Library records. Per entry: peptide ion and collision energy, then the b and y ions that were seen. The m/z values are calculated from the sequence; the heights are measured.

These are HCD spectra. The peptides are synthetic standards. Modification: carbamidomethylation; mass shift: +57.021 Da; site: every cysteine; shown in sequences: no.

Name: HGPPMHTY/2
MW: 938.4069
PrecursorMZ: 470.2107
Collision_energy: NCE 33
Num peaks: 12
182.081 23 y1
195.088 78 b2
283.129 24 y2
329.150 31 b6(2+)
379.674 24 b7(2+)
389.193 6 b4
420.188 18 y3
520.234 100 b5
648.281 9 y5
657.293 16 b6
745.334 37 y6
802.355 17 y7

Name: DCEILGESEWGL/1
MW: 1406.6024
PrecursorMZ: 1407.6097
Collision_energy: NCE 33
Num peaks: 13
189.123 1 y2
276.065 29 b2
375.203 13 y3
405.107 100 b3
518.192 57 b4
591.277 2 y5
631.276 16 b5
688.297 10 b6
777.341 3 y7
817.340 11 b7
890.425 3 y8
904.372 2 b8
1276.515 3 b11

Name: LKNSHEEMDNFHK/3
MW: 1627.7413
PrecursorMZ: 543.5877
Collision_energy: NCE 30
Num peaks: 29
147.113 13 y1
242.186 10 b2
284.172 12 y2
290.664 7 b5(2+)
355.185 12 b6(2+)
356.229 3 b3
396.179 1 y6(2+)
419.706 12 b7(2+)
431.240 5 y3
485.227 2 b8(2+)
525.221 5 y8(2+)
542.740 6 b9(2+)
545.283 15 y4
580.320 8 b5
593.751 24 y9(2+)
599.761 6 b10(2+)
637.267 14 y10(2+)
660.310 14 y5
673.296 5 b11(2+)
694.288 100 y11(2+)
709.363 1 b6
741.825 7 b12(2+)
758.336 57 y12(2+)
791.350 17 y6
920.393 17 y7
1049.436 15 y8
1198.516 1 b10
1273.527 1 y10
1345.584 4 b11

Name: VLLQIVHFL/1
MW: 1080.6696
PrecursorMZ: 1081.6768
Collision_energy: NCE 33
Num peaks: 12
213.160 53 b2
279.170 14 y2
326.244 37 b3
416.229 100 y3
454.302 93 b4
515.298 24 y4
567.386 64 b5
628.382 8 y5
666.455 26 b6
756.440 5 y6
803.514 40 b7
950.582 19 b8

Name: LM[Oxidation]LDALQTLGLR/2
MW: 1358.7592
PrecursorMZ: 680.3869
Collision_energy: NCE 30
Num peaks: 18
175.119 7 y1
261.127 76 b2
288.203 3 y2
345.224 18 y3
374.211 11 b3
458.309 7 y4
489.238 11 b4
559.356 20 y5
560.275 9 b5
623.845 4 y11(2+)
673.359 4 b6
687.415 37 y6
800.499 31 y7
871.536 36 y8
902.465 2 b8
986.563 57 y9
1099.647 100 y10
1246.682 3 y11

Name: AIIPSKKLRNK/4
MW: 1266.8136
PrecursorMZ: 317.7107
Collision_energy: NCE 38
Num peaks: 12
147.113 12 y1
185.128 5 b2
261.156 5 y2
329.722 4 y5(2+)
393.769 5 y6(2+)
417.257 11 y3
437.285 15 y7(2+)
485.811 7 y8(2+)
530.341 79 y4
658.436 100 y5
786.531 25 y6
873.563 42 y7

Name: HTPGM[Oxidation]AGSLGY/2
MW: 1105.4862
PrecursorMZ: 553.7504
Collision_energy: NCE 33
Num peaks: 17
182.081 100 y1
239.103 81 y2
270.615 17 b5(2+)
306.134 18 b6(2+)
334.645 17 b7(2+)
352.187 7 y3
378.161 13 b8(2+)
393.188 7 b4
439.219 1 y4
463.213 1 b10(2+)
540.224 25 b5
567.277 1 y6
611.261 11 b6
668.282 18 b7
755.314 52 b8
868.387 25 y9
925.420 23 b10

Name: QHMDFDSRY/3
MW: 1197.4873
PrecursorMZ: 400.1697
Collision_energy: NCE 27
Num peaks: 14
182.081 9 y1
213.111 1 y3(2+)
256.600 4 b4(2+)
266.125 7 b2
270.624 2 y4(2+)
338.182 13 y2
397.165 3 b3
425.214 100 y3
512.192 22 b4
540.241 74 y4
659.261 6 b5
687.310 11 y5
802.337 8 y6
933.377 7 y7

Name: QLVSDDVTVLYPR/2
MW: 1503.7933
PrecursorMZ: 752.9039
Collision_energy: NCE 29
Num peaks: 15
175.119 19 y1
242.150 65 b2
272.172 30 y2
341.218 30 b3
435.235 39 y3
548.319 27 y4
647.388 20 y5
658.304 3 b6
748.435 45 y6
847.504 20 y7
962.531 30 y8
1077.557 33 y9
1164.589 100 y10
1263.658 90 y11
1330.689 5 b12

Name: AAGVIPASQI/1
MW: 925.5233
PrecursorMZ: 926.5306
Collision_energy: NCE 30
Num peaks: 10
200.103 4 b3
260.160 5 y2
299.171 33 b4
347.193 12 y3
412.255 7 b5
515.282 100 y5
580.345 2 b7
628.366 8 y6
667.377 2 b8
795.436 2 b9

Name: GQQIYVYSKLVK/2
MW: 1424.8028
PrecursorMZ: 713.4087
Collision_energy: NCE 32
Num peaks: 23
147.113 24 y1
186.087 65 b2
246.181 11 y2
314.146 100 b3
359.265 10 y3
427.230 17 b4
487.360 9 y4
500.297 2 y8(2+)
556.839 1 y9(2+)
574.392 19 y5
590.293 5 b5
620.869 7 y10(2+)
689.362 5 b6
737.456 45 y6
836.524 38 y7
852.425 2 b7
939.457 2 b8
999.587 94 y8
1067.552 1 b9
1112.671 33 y9
1180.636 5 b10
1240.730 17 y10
1279.704 2 b11

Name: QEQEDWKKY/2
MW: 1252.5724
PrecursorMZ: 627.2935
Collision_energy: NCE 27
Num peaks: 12
182.081 28 y1
258.108 36 b2
310.176 100 y2
438.271 27 y3
498.743 20 y7(2+)
536.757 27 b8(2+)
624.350 41 y4
630.237 10 b5
739.377 31 y5
816.316 10 b6
868.420 30 y6
996.479 40 y7

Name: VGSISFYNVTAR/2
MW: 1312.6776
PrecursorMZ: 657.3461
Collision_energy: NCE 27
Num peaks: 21
157.097 13 b2
175.119 5 y1
244.129 38 b3
246.156 6 y2
347.204 18 y3
357.213 7 b4
435.727 2 y7(2+)
444.245 4 b5
446.272 8 y4
479.243 3 y8(2+)
535.785 4 y9(2+)
560.315 23 y5
579.301 1 y10(2+)
591.314 1 b6
607.812 1 y11(2+)
723.378 44 y6
870.447 39 y7
957.479 100 y8
1070.563 7 y9
1157.595 5 y10
1214.616 10 y11

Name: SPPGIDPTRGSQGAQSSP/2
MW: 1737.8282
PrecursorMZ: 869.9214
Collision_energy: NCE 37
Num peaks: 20
116.071 56 y1
185.092 76 b2
203.103 25 y2
282.145 13 b3
339.166 22 b4
452.250 16 b5
567.277 9 b6
661.328 5 b14(2+)
725.358 9 b15(2+)
768.874 6 b16(2+)
777.879 5 y16(2+)
826.405 10 y17(2+)
1075.513 15 y11
1172.565 100 y12
1250.612 5 b13
1287.592 16 y13
1321.650 8 b14
1449.708 6 b15
1457.698 16 y15
1554.751 40 y16